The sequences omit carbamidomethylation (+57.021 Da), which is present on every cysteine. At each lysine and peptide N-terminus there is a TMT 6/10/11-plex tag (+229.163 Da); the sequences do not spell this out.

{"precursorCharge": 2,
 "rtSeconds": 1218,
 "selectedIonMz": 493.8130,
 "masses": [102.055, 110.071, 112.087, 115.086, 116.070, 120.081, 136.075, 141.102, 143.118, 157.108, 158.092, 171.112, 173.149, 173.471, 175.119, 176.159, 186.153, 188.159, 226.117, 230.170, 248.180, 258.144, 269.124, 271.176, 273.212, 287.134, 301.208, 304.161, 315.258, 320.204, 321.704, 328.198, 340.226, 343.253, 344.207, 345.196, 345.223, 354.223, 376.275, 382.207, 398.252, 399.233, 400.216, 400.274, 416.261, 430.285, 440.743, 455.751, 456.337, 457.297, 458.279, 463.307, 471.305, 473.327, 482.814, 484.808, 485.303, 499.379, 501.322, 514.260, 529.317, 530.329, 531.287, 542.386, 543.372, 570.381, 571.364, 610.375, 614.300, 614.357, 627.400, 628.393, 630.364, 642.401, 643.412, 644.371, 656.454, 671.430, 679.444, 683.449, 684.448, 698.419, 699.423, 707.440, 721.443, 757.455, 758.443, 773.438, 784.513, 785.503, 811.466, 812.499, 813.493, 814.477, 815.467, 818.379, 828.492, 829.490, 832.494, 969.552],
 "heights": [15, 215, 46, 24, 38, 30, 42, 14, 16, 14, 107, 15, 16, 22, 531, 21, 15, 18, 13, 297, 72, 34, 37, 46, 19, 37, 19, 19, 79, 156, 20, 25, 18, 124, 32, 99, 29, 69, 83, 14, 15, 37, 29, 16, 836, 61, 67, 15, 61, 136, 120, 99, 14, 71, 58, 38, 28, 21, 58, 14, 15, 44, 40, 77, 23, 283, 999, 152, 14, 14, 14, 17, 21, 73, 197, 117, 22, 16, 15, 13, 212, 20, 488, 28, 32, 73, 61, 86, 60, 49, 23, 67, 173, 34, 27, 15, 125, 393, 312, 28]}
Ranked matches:
1. ILDAGIR	99%
Mods: only the fixed ones
Elemental formula: C41[13C]4H80N11[15N]O12
Theoretical neutral mass: 985.6123 Da
Intensity explained: 48%
Backbone bonds with an ion: 6 of 6
Source protein: Methylenetetrahydrofolate reductase-like protein (CTHT_0033700, G0S5U9)
Residues: 265-271
Protein's organism: Chaetomium thermophilum
Neutral mass: 985.611 Da
Ion assignments:
y1	175.119
y3	345.223
y4	416.261
y5	531.287
y6	644.371
b1	343.253
b2	456.337
b3	571.364
b4	642.401
b5	699.423
b6	812.499
y1-H2O	157.108
y1-NH3	158.092
y2-NH3	271.176
y3-NH3	328.198
y4-H2O	398.252
y4-NH3	399.233
y5-NH3	514.260
a1	315.258
a3	543.372
a5	671.430
a6	784.513
p-H2O²⁺	484.808
p-NH3²⁺	485.303
internal GI-CO	143.118
internal GI	171.112
immonium R-NH3	112.087
whole tag	230.170

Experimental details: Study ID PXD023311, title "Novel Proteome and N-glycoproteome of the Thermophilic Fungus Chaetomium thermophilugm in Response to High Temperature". Taxonomy: Thermochaetoides thermophila. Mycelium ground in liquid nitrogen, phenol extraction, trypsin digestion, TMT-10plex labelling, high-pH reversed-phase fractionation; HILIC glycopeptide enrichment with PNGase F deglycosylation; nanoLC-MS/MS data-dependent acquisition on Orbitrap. Conditions of this sample: strain: CGMCC 3.17990; material: mycelium; medium: CCM medium; time: 3 days growth; temperature: 30, 50 and 55 °C mixed in one TMT set; fraction: 11. Enzymatic digestion was performed using trypsin. Precursors were fragmented using HCD; instrument: Q Exactive Plus.